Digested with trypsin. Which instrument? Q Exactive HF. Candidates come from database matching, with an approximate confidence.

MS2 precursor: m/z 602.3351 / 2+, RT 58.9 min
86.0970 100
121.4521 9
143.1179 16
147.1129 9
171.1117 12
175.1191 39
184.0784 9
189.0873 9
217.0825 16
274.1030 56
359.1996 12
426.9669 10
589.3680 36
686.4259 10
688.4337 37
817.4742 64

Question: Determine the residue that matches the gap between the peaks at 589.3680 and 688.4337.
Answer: The two peaks differ by 99.0657; this matches valine (V), residue mass 99.0684.

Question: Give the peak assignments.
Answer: 175.1191 y1 +R, 589.3680 y5, 688.4337 y6 +V, 817.4742 y7 +E, 217.0825 b2 +TD, 274.1030 b3 +G, 189.0873 a2, 143.1179 int(GI-CO), 171.1117 int(GI), 86.0970 immonium L/I

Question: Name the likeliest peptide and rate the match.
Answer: TDGIEVTTLVR 99%

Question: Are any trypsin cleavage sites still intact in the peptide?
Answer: None.

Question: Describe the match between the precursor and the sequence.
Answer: The theoretical m/z is 602.3326, which gives an error of +4.1 ppm.